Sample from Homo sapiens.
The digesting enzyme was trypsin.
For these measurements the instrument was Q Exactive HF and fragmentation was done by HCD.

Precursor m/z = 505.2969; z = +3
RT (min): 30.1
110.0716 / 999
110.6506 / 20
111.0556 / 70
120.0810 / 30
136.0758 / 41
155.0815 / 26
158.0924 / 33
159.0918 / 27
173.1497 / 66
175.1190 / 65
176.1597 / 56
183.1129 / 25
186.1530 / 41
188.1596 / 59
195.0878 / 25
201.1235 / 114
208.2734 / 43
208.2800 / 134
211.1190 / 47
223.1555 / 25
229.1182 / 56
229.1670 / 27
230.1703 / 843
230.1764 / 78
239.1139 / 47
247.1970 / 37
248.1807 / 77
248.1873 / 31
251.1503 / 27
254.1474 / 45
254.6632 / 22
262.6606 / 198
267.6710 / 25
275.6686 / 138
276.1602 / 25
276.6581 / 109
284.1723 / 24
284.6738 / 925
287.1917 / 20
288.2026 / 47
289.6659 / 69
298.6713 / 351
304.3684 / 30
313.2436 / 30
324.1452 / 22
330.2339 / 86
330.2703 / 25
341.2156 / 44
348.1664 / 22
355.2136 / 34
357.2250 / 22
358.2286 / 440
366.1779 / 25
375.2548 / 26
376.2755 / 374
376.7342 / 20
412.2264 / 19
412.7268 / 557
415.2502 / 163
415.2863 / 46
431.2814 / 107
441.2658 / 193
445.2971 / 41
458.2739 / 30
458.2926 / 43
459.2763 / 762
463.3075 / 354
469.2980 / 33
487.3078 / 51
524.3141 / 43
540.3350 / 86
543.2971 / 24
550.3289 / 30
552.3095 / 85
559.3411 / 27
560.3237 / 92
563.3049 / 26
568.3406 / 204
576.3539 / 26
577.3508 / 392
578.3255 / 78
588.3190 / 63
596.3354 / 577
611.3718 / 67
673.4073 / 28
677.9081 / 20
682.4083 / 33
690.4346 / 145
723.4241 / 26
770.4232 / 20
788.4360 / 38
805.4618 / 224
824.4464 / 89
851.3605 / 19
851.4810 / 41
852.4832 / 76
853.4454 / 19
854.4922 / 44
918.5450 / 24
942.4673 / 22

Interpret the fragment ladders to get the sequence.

The precursor, m/z 505.2969 with charge state 3+, has neutral mass 1512.869 Da.

y ions, from the C-terminus, starting at water plus a proton (19.018):
y1 376.2755: +357.2577 = K(+229.16)
y2 463.3075: +87.0320 = S
y3 577.3508: +114.0433 = N
y4 690.4346: +113.0838 = L/I
y5 805.4618: +115.0272 = D
y6 918.5450: +113.0832 = L/I
Spacing between the final y ion and MH+: 595.33 = an unresolved gap

b-ion series, N-terminus onward, starting at 1.007 (a proton):
b1 358.2286: +357.2213 = Q with the terminal +229.16
b2 459.2763: +101.0477 = T
b3 596.3354: +137.0591 = H
b5 824.4464: +228.1110 = a mass that would fit D + L/I, or E + V, or M + P

Peptide: [TMT6plex]-QTHIDINSK[TMT6plex] | calculated mass: 1512.867 Da. The ladders do not distinguish L from I.

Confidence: 0.99
Annotation: {"110.0716": "Imm-H", "201.1235": "ID-CO internal", "211.1190": "TH-CO internal", "223.1555": "HI-CO internal", "229.1182": "ID internal", "230.1703": "cleaved tag", "239.1139": "TH internal", "251.1503": "HI internal", "289.6659": "b3-H2O 2+", "298.6713": "b3 2+", "330.2339": "a1", "355.2136": "b4 2+", "358.2286": "b1", "366.1779": "HID internal", "376.2755": "y1", "412.7268": "b5 2+", "431.2814": "a2", "441.2658": "b2-H2O", "445.2971": "y2-H2O", "459.2763": "b2", "463.3075": "y2", "559.3411": "y3-H2O", "560.3237": "y3-NH3", "568.3406": "a3", "577.3508": "y3", "578.3255": "b3-H2O", "596.3354": "b3", "673.4073": "y4-NH3", "690.4346": "y4", "788.4360": "y5-NH3", "805.4618": "y5", "824.4464": "b5", "918.5450": "y6"}